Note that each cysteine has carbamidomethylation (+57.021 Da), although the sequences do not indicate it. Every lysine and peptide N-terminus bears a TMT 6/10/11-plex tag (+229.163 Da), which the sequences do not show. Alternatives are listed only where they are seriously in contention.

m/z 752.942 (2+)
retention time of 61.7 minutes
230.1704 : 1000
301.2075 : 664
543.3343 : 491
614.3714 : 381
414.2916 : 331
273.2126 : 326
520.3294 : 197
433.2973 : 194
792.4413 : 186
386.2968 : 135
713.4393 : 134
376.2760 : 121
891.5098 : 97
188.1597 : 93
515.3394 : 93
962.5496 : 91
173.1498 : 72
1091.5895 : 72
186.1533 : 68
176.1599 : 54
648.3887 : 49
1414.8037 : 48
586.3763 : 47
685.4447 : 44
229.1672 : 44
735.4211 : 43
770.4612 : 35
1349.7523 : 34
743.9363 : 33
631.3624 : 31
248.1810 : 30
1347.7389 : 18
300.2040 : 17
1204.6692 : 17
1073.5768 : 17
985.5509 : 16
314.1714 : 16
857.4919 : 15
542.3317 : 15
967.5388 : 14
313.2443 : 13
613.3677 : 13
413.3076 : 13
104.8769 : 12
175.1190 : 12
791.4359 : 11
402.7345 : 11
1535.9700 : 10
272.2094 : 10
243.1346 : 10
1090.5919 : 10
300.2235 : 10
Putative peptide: AIEAVGSQSGK
Match probability: 99%
Calculated monoisotopic mass: 1503.8663 Da
Cleavages seen: 10 of 10
Neutral mass: 1503.869 Da
Residues whose order the peaks leave open: none
Peak labels:
230.1704 : 1000 (whole tag)
301.2075 : 664 (b1+)
543.3343 : 491 (b3+)
614.3714 : 381 (b4+)
414.2916 : 331 (b2+)
273.2126 : 326 (a1+)
520.3294 : 197 (y3+)
433.2973 : 194 (y2+)
792.4413 : 186 (y6+)
386.2968 : 135 (a2+)
713.4393 : 134 (b5+)
376.2760 : 121 (y1+)
891.5098 : 97 (y7+)
188.1597 : 93 (n/a)
515.3394 : 93 (a3+)
962.5496 : 91 (y8+)
173.1498 : 72 (n/a)
1091.5895 : 72 (y9+)
186.1533 : 68 (n/a)
176.1599 : 54 (n/a)
648.3887 : 49 (y4+)
1414.8037 : 48 (n/a)
586.3763 : 47 (a4+)
685.4447 : 44 (a5+)
229.1672 : 44 (n/a)
735.4211 : 43 (y5+)
770.4612 : 35 (b6+)
1349.7523 : 34 (n/a)
743.9363 : 33 (prec-H2O++)
631.3624 : 31 (y4-NH3+)
248.1810 : 30 (n/a)
1347.7389 : 18 (n/a)
300.2040 : 17 (n/a)
1204.6692 : 17 (y10+)
1073.5768 : 17 (y9-H2O+)
985.5509 : 16 (b8+)
314.1714 : 16 (int IEA)
857.4919 : 15 (b7+)
542.3317 : 15 (n/a)
967.5388 : 14 (b8-H2O+)
313.2443 : 13 (n/a)
613.3677 : 13 (n/a)
413.3076 : 13 (n/a)
104.8769 : 12 (n/a)
175.1190 : 12 (n/a)
791.4359 : 11 (n/a)
402.7345 : 11 (n/a)
1535.9700 : 10 (n/a)
272.2094 : 10 (n/a)
243.1346 : 10 (int IE)
1090.5919 : 10 (n/a)
300.2235 : 10 (n/a)

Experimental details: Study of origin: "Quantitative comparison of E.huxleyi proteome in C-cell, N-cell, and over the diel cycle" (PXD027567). The sample is from Emiliania huxleyi. Protease used: trypsin. MS instrument: Q Exactive HF | fragmentation: HCD.